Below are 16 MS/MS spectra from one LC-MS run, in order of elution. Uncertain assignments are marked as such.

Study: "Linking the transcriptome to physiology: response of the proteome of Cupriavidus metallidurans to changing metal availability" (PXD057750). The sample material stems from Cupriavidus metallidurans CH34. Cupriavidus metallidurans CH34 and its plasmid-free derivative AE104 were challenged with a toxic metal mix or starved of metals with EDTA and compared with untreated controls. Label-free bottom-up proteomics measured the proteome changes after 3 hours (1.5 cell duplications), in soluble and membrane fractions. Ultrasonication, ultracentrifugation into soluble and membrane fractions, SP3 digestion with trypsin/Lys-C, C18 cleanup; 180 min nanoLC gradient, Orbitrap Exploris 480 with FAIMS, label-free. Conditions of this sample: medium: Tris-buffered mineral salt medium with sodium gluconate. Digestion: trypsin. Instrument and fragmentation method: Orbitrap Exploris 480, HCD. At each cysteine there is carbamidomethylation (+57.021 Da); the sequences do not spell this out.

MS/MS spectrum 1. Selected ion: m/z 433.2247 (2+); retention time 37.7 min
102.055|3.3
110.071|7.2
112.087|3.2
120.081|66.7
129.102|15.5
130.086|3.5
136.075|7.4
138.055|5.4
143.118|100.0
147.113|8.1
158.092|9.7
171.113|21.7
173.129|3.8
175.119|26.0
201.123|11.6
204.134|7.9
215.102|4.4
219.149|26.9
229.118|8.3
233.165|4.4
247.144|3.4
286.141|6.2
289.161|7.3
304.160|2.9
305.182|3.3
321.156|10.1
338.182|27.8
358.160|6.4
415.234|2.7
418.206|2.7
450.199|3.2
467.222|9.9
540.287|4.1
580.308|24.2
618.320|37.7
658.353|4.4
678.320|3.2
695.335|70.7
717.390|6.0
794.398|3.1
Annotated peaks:
y1 +R	175.12
y2 +Y	338.18
y3 +E	467.22
y4 +L	580.31
y5 +D	695.34
y6 +V	794.40
b2 +AV	171.11
b3 +D	286.14
y1-NH3	158.09
y2-NH3	321.16
y3-NH3	450.20
a2	143.12
int(DL-CO)	201.12
int(VD)	215.10
int(DL)	229.12
int(DLE)	358.16
Imm-E	102.06
Imm-R-NH3	112.09
Imm-Y	136.08
Likeliest peptide: AVDLEYR - 99%
Modifications: none; Calculated mass: 864.4341 Da; Explained intensity: 61%; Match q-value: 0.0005; Source protein: Ribonucleoside-diphosphate reductase subunit beta (nrdB, Q1LIR7); Species: Cupriavidus metallidurans; Residues the ladder does not order: none

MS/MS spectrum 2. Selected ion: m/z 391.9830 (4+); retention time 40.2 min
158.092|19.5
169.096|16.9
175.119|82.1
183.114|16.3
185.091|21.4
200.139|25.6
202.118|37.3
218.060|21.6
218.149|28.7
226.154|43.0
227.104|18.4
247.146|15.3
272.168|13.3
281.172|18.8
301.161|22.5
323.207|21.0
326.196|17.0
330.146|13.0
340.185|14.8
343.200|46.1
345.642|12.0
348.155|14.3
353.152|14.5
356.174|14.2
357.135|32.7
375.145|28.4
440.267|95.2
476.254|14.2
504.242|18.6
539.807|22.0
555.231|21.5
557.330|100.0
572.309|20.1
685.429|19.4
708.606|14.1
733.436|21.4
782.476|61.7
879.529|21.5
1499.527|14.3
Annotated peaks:
y2 +AK	218.15
y5 +PEL	557.33
y6 +K	685.43
y7 +P	782.48
y8 +P	879.53
y8++	440.27
y9+++ +P	326.20
y2-H2O	200.14
b5-NH3	572.31
int(PPK)	323.21
int(PSY-H2O)	330.15
int(PEL)	340.19
int(PSY)	348.16
Likeliest peptide: LKPSYPPPKPELAK - 90%
Modifications: none; Calculated mass: 1563.9025 Da; Explained intensity: 42%; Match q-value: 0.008; Source protein: Polyphosphate kinase-2-related domain-containing protein (Rmet_0152, Q1LS38); Species: Cupriavidus metallidurans; Residues the ladder does not order: L1-Y5, P10-L12, A13-K14

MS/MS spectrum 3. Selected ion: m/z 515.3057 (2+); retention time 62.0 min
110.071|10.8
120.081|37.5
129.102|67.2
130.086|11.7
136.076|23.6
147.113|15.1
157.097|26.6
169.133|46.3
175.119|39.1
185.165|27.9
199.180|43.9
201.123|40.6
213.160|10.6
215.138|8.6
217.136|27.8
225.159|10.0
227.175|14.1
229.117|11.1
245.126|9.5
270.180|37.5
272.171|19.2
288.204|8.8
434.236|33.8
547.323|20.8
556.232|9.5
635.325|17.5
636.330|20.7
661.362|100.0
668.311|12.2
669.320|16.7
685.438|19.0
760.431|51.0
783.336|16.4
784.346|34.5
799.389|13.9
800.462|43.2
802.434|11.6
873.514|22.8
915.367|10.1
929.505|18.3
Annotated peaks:
y1 +R	175.12
y4 +TAS	434.24
y5 +I	547.32
y6 +N	661.36
y7 +V	760.43
y8 +L	873.51
b2 +GV	157.10
b3 +L	270.18
y2-NH3	245.13
a2	129.10
int(VL-CO)	185.17
int(VL)	213.16
int(IT)	215.14
Likeliest peptide: GVLVNITASR - 99%
Modifications: none; Calculated mass: 1028.5978 Da; Explained intensity: 45%; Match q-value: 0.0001; Source protein: Cell division protein FtsZ (ftsZ, Q1LIN1); Species: Cupriavidus metallidurans; Residues the ladder does not order: G1-V2, T7-S9

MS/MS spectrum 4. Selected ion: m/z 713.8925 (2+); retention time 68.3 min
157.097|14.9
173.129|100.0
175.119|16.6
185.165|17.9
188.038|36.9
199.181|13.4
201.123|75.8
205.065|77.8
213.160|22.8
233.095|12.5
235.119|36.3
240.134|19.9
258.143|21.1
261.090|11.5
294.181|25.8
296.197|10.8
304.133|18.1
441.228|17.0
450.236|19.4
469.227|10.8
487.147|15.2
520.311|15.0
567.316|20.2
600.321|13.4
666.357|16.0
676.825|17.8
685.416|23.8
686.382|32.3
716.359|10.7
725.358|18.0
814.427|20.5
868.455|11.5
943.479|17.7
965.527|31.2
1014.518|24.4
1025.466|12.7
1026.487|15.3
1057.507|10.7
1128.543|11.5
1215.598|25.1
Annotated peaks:
y6	686.38
y8 +GA	814.43
y9 +E	943.48
y10 +A	1014.52
b2 +LV	213.16
y2-NH3	201.12
b3-H2O	296.20
a2	185.17
Likeliest peptide: LVTVAEGAPLEEAK - 90%
Modifications: none; Calculated mass: 1425.7715 Da; Explained intensity: 24%; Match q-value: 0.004; Source protein: Inosine-5'-monophosphate dehydrogenase (guaB, Q1LND2); Species: Cupriavidus metallidurans; Residues the ladder does not order: L1-V2, T3-V4, G7-A8, P9-K14

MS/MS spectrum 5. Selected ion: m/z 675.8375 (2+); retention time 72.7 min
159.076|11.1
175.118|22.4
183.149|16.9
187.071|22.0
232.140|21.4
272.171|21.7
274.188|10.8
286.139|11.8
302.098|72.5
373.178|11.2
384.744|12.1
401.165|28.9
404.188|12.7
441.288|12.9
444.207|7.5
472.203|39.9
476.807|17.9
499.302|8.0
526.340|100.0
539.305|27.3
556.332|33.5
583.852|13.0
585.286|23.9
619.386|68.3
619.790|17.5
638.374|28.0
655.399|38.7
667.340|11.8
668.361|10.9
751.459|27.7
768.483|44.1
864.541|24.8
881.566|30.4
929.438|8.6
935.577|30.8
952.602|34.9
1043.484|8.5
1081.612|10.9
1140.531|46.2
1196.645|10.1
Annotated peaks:
y1 +R	175.12
y2 +V	274.19
y5 +YTE	667.34
y7 +FD	929.44
y8 +N	1043.48
y9 +P	1140.53
a2	183.15
Likeliest peptide: LPPNFDYTEVR - 90%
Modifications: none; Calculated mass: 1349.6616 Da; Explained intensity: 12%; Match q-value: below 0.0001; Source protein: tRNA uridine 5-carboxymethylaminomethyl modification enzyme MnmG (mnmG, Q1LHJ8); Species: Cupriavidus metallidurans; Residues the ladder does not order: L1-P2, F5-D6, Y7-E9

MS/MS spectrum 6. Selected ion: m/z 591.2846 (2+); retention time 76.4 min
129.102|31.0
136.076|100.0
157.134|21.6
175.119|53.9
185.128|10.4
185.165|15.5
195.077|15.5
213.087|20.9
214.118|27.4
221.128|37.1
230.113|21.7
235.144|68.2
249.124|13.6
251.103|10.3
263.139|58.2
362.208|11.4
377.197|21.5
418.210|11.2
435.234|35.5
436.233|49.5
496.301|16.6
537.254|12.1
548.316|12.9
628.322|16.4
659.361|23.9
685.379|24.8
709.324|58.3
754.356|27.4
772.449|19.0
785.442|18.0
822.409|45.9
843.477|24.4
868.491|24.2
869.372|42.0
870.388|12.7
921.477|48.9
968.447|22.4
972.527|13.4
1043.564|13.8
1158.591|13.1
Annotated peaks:
y1 +R	175.12
y3 +AM	377.20
y6 +YVD	754.36
y7 +D	869.37
y8 +V	968.45
b3 +GGV	214.12
Imm-Y	136.08
Likeliest peptide: GGVVDYVDAMR - 99%
Modifications: none; Calculated mass: 1180.5547 Da; Explained intensity: 26%; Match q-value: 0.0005; Source protein: DNA-directed RNA polymerase subunit beta (rpoB, Q1LI20); Species: Cupriavidus metallidurans; Residues the ladder does not order: G1-V3, Y6-D8, A9-M10
Probable second peptide in the scan: TQTSTPDAEALYHALR, 3+, precursor 591.96. Ions: b2 230.11, y4 496.30, y5 659.36, y6 772.45, y7 843.48, y8 972.53, y9 1043.56, y10 1158.59

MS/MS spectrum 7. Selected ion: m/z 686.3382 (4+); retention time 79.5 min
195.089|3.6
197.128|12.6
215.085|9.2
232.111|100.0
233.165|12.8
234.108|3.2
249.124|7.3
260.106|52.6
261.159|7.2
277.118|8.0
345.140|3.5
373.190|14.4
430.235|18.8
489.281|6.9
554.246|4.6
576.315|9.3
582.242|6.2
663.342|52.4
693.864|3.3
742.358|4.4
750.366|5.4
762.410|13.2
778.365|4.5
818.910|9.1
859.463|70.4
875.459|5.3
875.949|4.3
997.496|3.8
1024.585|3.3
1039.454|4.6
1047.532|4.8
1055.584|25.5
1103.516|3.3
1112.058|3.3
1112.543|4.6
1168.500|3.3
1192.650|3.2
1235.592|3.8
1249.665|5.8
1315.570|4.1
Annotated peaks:
y5	489.28
y6 +S	576.32
y7 +S	663.34
y8 +V	762.41
y9 +P	859.46
y9++	430.24
y11 +PV	1055.58
y12 +H	1192.65
y13 +G	1249.67
y14++ +H	693.86
y16++ +SY	818.91
y17++ +I	875.46
b2 +CV	260.11
b3 +I	373.19
a2	232.11
int(HG)	195.09
int(PV)	197.13
int(IF-CO)	233.17
int(FE-CO)	249.12
int(IF)	261.16
int(FE)	277.12
int(ETN)	345.14
Likeliest peptide: CVIFETNEISYHGHPVPVSSGGVTR - 99%
Modifications: only the fixed ones; Calculated mass: 2741.3231 Da; Explained intensity: 85%; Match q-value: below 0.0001; Source protein: Prolyl 4-hydroxylase alpha subunit Fe(2+) 2OG dioxygenase domain-containing protein (Rmet_2547, Q1LKA2); Species: Cupriavidus metallidurans; Residues the ladder does not order: C1-V2, F4-E8, S10-Y11, P15-V16, G21-R25

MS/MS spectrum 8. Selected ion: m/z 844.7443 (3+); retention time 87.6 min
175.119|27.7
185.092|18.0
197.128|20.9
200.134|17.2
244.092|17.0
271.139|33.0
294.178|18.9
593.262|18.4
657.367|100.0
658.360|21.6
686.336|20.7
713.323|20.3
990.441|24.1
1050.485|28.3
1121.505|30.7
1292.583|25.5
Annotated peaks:
y1 +R	175.12
y6	657.37
y9 +YDD	1050.49
y12 +GNA	1292.58
b3 +AAQ	271.14
Likeliest peptide: AAQLGLNVACLEGNAYDDPKGEAR - 90%
Modifications: only the fixed ones; Calculated mass: 2531.2075 Da; Explained intensity: 49%; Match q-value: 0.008; Source protein: Dihydrolipoyl dehydrogenase (odhL, Q1LLP9); Species: Cupriavidus metallidurans; Residues the ladder does not order: A1-Q3, L4-E12, G13-A15, Y16-D18, P19-A23

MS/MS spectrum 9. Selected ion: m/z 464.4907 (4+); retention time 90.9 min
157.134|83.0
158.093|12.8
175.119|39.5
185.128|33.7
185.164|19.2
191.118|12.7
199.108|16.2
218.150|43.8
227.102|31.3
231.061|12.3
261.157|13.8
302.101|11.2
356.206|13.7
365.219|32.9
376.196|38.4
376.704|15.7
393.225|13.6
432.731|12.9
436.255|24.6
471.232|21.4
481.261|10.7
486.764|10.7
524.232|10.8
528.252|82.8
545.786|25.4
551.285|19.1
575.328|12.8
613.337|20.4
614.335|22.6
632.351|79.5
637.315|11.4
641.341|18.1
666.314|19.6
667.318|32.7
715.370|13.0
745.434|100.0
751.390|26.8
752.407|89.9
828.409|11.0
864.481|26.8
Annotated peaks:
y2 +AK	218.15
y3 +F	365.22
y4 +A	436.26
y5 +D	551.29
y6 +D	666.31
b5	614.34
b6 +H	751.39
b6++	376.20
b7 +L	864.48
b8++ +P	481.26
b9++ +E	545.79
int(DDA)	302.10
Likeliest peptide: KVEWAHLPEVDDAFAK - 99%
Modifications: none; Calculated mass: 1853.9312 Da; Explained intensity: 26%; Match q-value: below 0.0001; Source protein: Trigger factor (tig, Q1LM61); Species: Cupriavidus metallidurans; Residues the ladder does not order: K1-A5, A15-K16

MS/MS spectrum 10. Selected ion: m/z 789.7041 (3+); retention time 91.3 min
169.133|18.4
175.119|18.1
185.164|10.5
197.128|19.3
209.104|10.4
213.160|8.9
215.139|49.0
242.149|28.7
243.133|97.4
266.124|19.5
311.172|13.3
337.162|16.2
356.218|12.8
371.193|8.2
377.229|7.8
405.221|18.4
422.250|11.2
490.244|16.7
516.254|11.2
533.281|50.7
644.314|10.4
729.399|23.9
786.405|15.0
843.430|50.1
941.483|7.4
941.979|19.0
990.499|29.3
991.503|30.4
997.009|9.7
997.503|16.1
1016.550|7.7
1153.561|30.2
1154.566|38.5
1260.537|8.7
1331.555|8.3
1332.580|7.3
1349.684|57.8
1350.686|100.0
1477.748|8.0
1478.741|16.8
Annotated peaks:
y1 +R	175.12
y4 +PSM	490.24
y12	1331.56
b2 +LV	213.16
a2	185.16
Likeliest peptide: LVVGMPVNPEAGPDDEEQPSMR - 60%
Probable second peptide in the scan: LEIQPVAHQPVYFGGPVQTER, 3+, precursor 789.08. Ions: b2 243.13, b3 356.22, y7 786.41, y8 843.43, y9 990.50, b9 1016.55, y10 1153.56, y12 1349.68, y13 1477.75

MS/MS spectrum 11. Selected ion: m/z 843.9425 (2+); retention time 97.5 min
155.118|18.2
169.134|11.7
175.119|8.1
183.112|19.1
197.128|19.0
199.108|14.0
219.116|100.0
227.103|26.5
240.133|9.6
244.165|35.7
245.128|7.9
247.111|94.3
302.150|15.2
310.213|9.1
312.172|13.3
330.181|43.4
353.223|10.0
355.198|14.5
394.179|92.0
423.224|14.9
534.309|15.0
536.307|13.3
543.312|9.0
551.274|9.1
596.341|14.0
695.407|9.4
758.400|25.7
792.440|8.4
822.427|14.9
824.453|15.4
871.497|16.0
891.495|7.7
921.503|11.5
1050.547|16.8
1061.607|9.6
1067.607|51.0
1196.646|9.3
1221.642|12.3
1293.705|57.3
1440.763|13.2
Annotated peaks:
y2 +PK	244.17
y5 +AVE	543.31
y7 +SQ	758.40
y8 +I	871.50
y10 +PV	1067.61
y10++	534.31
y11 +E	1196.65
y12 +P	1293.71
y13 +F	1440.76
b2 +M(+15.99)V	247.11
b3 +F	394.18
y3-H2O	355.20
b2-CH4SO	183.11
b3-CH4SO	330.18
a2	219.12
int(PV-CO)	169.13
int(PV)	197.13
int(PE-CO)	199.11
int(PE)	227.10
int(FP)	245.13
int(PVI)	310.21
int(PEPV)	423.22
int(PEPVI)	536.31
int(PVISQA)	596.34
Likeliest peptide: M(+15.99)VFPEPVISQAVEPK - 99%
Modifications: oxidation on M1; Calculated mass: 1685.8698 Da; Explained intensity: 79%; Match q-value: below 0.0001; Source protein: Elongation factor G 1 (fusA1, Q1LI29); Species: Cupriavidus metallidurans; Residues the ladder does not order: M1-V2, P6-V7, S9-Q10, A11-E13, P14-K15

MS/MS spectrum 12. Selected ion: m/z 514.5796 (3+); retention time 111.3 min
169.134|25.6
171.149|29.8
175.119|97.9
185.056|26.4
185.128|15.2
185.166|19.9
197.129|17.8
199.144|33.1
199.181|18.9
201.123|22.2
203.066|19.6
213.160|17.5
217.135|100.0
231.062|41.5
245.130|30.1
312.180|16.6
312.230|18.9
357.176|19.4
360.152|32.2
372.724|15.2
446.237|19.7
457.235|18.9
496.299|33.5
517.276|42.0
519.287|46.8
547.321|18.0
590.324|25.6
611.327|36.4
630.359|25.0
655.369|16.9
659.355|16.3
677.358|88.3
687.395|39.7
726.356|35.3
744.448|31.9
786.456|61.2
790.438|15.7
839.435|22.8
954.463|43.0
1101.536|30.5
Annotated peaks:
y1 +R	175.12
y2 +H	312.18
y4 +AL	496.30
y5 +D	611.33
y6 +D	726.36
y7 +L	839.44
y8 +D	954.46
y9 +F	1101.54
b2 +DD	231.06
a2	203.07
Likeliest peptide: DDLPFDLDDALHR - 99%
Modifications: none; Calculated mass: 1540.7158 Da; Explained intensity: 29%; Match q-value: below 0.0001; Source protein: Cyanophycin synthetase (cphA1, Q1LQI7); Species: Cupriavidus metallidurans; Residues the ladder does not order: L3-P4, A10-L11
Probable second peptide in the scan: VVIIDDVISAGTSVR, 3+, precursor 515.29. Ions: b2 199.14, b3 312.23, y5 519.29, y6 590.32, b6 655.37, y7 677.36, y8 790.44

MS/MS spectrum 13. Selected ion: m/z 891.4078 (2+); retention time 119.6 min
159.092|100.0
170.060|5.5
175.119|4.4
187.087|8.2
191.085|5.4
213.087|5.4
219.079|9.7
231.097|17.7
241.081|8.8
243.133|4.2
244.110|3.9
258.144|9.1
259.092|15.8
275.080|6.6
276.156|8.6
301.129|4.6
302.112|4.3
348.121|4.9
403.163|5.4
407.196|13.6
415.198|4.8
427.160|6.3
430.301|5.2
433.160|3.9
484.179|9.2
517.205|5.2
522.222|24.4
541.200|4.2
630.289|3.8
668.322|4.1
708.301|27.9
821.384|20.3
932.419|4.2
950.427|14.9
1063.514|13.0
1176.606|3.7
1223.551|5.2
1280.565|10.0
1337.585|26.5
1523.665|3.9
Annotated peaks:
y4	430.30
y10	1176.61
b2 +M(+15.99)A	219.08
b3 +E	348.12
a2	191.09
int(CEL)	403.16
Imm-W	159.09
Likeliest peptide: M(+15.99)AEEEASCELWGLLK - 90%
Modifications: oxidation on M1; Calculated mass: 1780.8012 Da; Explained intensity: 30%; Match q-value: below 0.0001; Source protein: GTP cyclohydrolase FolE2 2 (folE2-2, Q1LK35); Species: Cupriavidus metallidurans; Residues the ladder does not order: M1-A2, A6-W11, G12-K15
Probable second peptide in the scan: EEWGGCLELWDMEK, 2+, precursor 891.38. Ions: b2 259.09, y2 276.16, y3 407.20, y4 522.22, y5 708.30, y6 821.38, y7 950.43, y8 1063.51, y9 1223.55, y10 1280.57, y11 1337.59, y12 1523.67

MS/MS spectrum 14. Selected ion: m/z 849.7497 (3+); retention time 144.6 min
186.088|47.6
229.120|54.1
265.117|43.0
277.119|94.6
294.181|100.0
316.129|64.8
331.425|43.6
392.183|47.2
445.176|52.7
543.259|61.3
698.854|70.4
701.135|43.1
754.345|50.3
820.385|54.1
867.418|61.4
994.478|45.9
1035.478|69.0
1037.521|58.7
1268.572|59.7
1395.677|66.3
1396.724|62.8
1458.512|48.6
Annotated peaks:
y2 +FK	294.18
y6	754.35
y7 +I	867.42
y9 +GL	1037.52
b2 +QG	186.09
b12	1395.68
b3-NH3	316.13
b4-NH3	445.18
b5-H2O	543.26
b9-H2O	1035.48
int(EV)	229.12
int(TY)	265.12
int(FE)	277.12
int(YLD)	392.18
Likeliest peptide: QGFEVTYLDVKDDGLIDMDVFK - 90%
Modifications: none; Calculated mass: 2546.2251 Da; Explained intensity: 67%; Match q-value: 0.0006; Source protein: Cysteine desulfurase IscS (iscS, Q1LPL5); Species: Cupriavidus metallidurans; Residues the ladder does not order: Q1-G2, F3-D12, G14-L15, D17-V20, F21-K22

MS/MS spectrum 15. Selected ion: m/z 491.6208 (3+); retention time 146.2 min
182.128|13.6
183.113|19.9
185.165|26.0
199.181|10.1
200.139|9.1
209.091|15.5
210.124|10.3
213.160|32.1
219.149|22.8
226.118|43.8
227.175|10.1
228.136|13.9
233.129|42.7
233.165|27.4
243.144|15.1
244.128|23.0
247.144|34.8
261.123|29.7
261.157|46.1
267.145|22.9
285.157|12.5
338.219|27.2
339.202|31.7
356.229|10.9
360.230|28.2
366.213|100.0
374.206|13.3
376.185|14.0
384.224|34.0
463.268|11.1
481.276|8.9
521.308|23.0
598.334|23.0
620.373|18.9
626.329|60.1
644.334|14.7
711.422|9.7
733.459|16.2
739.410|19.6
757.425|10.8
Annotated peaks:
y2 +NK	261.16
y4 +FL	521.31
y5 +V	620.37
y6 +I	733.46
y2-H2O	243.14
y2-NH3	244.13
y3-H2O	356.23
a2	183.11
Likeliest peptide: (-17.03)-QVGVPYIIVFLNK - 90%
Modifications: cyclisation to pyroglutamate on the N-terminus; Calculated mass: 1471.8439 Da; Explained intensity: 18%; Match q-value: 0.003; Source protein: Elongation factor Tu (tuf1, Q1LI13); Species: Cupriavidus metallidurans; Residues the ladder does not order: Q1-I7, F10-L11, N12-K13

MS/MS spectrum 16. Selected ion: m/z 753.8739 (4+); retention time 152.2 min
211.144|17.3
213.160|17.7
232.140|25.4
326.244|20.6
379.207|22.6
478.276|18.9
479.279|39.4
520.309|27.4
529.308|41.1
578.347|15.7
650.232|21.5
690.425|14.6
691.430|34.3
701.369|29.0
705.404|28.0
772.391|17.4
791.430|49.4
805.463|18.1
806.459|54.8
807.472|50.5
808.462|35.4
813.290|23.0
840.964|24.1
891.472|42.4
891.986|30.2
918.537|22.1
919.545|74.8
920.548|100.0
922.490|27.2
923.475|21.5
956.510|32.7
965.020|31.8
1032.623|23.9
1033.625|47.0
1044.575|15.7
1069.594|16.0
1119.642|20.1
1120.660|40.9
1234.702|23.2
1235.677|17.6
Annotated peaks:
y12++	705.40
y14++ +GD	791.43
y15++ +V	840.96
y17++ +FT	965.02
b6	650.23
b7 +Y	813.29
y17-NH3++	956.51
Likeliest peptide: MQM(+15.99)GGEYLSAFTVGDQLLWGAAEPLRR - 50% or M(+15.99)QMGGEYLSAFTVGDQLLWGAAEPLRR - 35%
Same sequence; the site is what is uncertain.
Source protein: Aspartate-semialdehyde dehydrogenase (asd, Q1LKH8); Species: Cupriavidus metallidurans
Probable second peptide in the scan: LGTNSLLDLVVFGR, 2+, precursor 752.43. Ions: y2 232.14, y3 379.21, y4 478.28, y6 690.43, y8 918.54